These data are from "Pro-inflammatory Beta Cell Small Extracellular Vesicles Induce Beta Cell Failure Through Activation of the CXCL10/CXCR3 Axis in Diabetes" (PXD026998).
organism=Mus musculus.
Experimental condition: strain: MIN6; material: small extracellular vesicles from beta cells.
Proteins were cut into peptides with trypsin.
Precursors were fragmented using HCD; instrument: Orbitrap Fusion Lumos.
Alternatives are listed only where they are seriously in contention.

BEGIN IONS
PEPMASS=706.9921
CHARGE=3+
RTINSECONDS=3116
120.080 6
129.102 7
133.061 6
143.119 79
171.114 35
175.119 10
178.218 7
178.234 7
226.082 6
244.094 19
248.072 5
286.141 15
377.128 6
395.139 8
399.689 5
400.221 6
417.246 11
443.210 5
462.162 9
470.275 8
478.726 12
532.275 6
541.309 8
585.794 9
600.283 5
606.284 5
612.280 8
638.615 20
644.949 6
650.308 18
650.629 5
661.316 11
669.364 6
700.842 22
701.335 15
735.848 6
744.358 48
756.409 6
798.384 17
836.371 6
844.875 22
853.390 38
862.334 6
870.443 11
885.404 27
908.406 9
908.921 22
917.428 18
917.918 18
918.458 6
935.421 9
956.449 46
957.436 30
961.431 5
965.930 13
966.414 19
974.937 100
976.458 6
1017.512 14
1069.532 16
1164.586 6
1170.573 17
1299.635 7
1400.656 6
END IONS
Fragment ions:
175.119,y1
417.246,y3
532.275,y4
661.316,y5
798.384,y6
399.689,y6²⁺
885.404,y7
443.210,y7²⁺
956.449,y8
478.726,y8²⁺
1069.532,y9
1170.573,y10
585.794,y10²⁺
1299.635,y11
650.308,y11²⁺
1400.656,y12
700.842,y12²⁺
744.358,y13²⁺
853.390,y14²⁺
917.428,y15²⁺
974.937,y16²⁺
171.114,b2
286.141,b3
908.406,b16²⁺
400.221,y3-NH3
735.848,y13-NH3²⁺
844.875,y14-NH3²⁺
908.921,y15-NH3²⁺
965.930,y16-H2O²⁺
966.414,y16-NH3²⁺
143.119,a2
244.094,internal DQ
462.162,internal DQW[Dioxidation]
Candidate: AVDQW[Dioxidation]STETIASHEDIER
Assignment confidence: good
Chemical formula: C88H135N25O36; Calculated monoisotopic mass: 2117.9502 Da; Bond coverage: 16 of 17; Protein match: Galectin-3-binding protein (Lgals3bp, Q07797); Protein positions: 324-341; Protein's organism: Mus musculus; Precursor neutral mass: 2117.954 Da; Stretches of unproven order: A1-V2